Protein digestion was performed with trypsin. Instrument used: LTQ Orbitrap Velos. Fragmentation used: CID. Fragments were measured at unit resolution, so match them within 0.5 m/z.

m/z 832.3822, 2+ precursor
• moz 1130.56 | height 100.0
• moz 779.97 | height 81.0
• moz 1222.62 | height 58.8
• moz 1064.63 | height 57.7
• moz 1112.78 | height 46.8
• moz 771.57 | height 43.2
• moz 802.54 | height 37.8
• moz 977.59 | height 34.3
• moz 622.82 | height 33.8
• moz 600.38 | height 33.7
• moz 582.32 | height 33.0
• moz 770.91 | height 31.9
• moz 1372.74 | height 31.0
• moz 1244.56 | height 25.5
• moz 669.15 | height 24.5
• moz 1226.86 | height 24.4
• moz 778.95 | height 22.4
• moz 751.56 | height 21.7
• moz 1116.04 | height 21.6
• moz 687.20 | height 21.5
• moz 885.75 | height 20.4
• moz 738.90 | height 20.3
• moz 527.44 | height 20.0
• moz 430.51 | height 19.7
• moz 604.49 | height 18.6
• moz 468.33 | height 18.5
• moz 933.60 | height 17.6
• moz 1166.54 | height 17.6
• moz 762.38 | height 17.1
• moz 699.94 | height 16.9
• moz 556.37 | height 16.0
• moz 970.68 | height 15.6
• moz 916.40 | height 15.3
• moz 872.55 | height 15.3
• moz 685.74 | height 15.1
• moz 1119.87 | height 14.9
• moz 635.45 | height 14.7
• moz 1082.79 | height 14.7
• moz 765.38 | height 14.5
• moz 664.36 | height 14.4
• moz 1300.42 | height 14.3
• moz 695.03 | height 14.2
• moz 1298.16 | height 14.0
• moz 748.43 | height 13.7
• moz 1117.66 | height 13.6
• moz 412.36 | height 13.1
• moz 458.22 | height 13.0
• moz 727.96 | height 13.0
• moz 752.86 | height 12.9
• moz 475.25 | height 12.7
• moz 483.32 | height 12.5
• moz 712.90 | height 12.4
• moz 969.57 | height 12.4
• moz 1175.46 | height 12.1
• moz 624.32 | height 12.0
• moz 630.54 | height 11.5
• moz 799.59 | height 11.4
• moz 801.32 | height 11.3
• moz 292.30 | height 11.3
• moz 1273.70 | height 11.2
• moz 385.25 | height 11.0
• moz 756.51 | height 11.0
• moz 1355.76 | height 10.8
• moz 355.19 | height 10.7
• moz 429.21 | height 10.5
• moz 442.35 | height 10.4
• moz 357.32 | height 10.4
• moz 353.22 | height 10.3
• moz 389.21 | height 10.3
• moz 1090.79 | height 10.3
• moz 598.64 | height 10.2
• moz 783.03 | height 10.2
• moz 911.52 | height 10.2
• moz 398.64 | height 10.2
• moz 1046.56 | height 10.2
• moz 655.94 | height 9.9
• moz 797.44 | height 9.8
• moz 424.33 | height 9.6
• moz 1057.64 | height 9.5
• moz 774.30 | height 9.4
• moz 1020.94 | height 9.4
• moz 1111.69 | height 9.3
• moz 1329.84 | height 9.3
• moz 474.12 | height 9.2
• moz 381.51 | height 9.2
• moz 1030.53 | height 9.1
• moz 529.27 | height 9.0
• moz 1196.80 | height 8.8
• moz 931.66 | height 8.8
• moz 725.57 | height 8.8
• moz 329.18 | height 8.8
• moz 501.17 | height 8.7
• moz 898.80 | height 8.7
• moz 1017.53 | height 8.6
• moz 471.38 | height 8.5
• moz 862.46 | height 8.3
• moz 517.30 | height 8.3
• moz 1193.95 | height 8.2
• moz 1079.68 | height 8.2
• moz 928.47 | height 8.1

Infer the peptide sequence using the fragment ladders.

The 2+ precursor ion, m/z 832.3822, has neutral mass 1662.750 Da.

In the y series, reading runs from the C-terminus and begins at water plus a proton (19.018):
y2 292.30: +273.28 = tentatively C(+57.02) + L/I, or S + W, order unknown
y ion 748.43: +456.13 = an unread stretch
y ion 862.46: +114.03 = N
y ion 977.59: +115.13 = D
y ion 1064.63: +87.04 = S
y ion 1222.62: +157.99 = tentatively A + S, or G + T, order unknown
What remains between the final y ion and the whole peptide (MH+)? 441.14 = an unread stretch

b series, reading in from the N-terminus, initial value a proton (1.007):
b ion 329.18: +328.17 = an unread stretch
b ion 442.35: +113.17 = L/I
b ion 529.27: +86.92 = S
b ion 600.38: +71.11 = A
b ion 802.54: +202.16 = tentatively A + M, or D + S, or T + T, order unknown
b ion 916.40: +113.86 = N
b ion 1017.53: +101.13 = T
b ion 1130.56: +113.03 = L/I
b ion 1244.56: +114.00 = N
b ion 1372.74: +128.18 = K/Q
The gap from the last b ion to the whole peptide (MH+, less water) is 273.01, which corresponds to tentatively C(+57.02) + L/I, or S + W, order unknown

Partial sequence: [328.17 Da]LSASDNTLN(K/Q)[273.28 Da]. L is written for L/I.

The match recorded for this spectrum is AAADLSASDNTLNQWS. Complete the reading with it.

Gap 328.17 -> AAAD (328.138)
Gap 273.28 -> WS (273.111)
Total: 1662.749 Da calculated, 1662.750 Da from the precursor.

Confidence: near certain
Fragment assignments: 292.30 y2; 329.18 b4; 424.33 b5-H2O; 442.35 b5; 517.30 y4-NH3; 529.27 b6; 582.32 b7-H2O; 600.38 b7; 748.43 y6; 802.54 b9; 862.46 y7; 916.40 b10; 977.59 y8; 1017.53 b11; 1064.63 y9; 1130.56 b12; 1222.62 y11; 1244.56 b13; 1355.76 b14-NH3; 1372.74 b14